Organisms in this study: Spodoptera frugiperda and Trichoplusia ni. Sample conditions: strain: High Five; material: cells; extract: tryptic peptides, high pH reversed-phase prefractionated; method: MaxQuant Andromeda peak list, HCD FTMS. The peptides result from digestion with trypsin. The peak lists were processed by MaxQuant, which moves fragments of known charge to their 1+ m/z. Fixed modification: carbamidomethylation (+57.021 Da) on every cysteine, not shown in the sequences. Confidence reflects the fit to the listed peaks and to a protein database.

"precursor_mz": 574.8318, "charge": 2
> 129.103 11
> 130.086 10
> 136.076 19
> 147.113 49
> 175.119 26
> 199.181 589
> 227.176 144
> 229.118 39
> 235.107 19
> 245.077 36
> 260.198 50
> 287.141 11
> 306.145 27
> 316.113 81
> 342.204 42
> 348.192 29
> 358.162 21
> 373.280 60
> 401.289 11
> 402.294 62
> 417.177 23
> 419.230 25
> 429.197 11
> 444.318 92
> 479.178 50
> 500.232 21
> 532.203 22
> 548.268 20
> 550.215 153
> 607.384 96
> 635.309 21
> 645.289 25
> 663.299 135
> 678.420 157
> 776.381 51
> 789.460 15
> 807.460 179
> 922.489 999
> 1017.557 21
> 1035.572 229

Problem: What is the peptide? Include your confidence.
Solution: LLDEAYALLK (99%)

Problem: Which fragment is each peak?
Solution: y1-H2O 129.10 | y1-NH3 130.09 | imm Y 136.08 | y1 147.11 | a2 199.18 | b2 227.18 | int(LD) 229.12 | int(AY) 235.11 | int(DE) 245.08 | y2 260.20 | int(AYA) 306.15 | int(DEA) 316.11 | b3 342.20 | int(YAL) 348.19 | int(LDE) 358.16 | y3 373.28 | int(AYAL) 419.23 | int(LDEA) 429.20 | y4 444.32 | int(DEAY) 479.18 | y5 607.38 | y6 678.42 | b7 776.38 | y7-H2O 789.46 | y7 807.46 | y8 922.49 | y9-H2O 1017.56 | y9 1035.57

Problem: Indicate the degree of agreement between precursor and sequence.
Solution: The m/z calculates to 574.8317, so the error is +0.1 ppm.

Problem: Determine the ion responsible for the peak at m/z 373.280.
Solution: m/z 373.280 = y3; the last 3 residues (LLK), charge 1+.

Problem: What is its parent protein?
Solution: CAP-Gly domain-containing linker protein 1 isoform X1 (LOC118266969, A0A9R0EIB9, Spodoptera frugiperda), residues 609 to 618; number of other genes with the same peptide: 2.

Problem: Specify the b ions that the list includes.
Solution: b2, b3 and b7.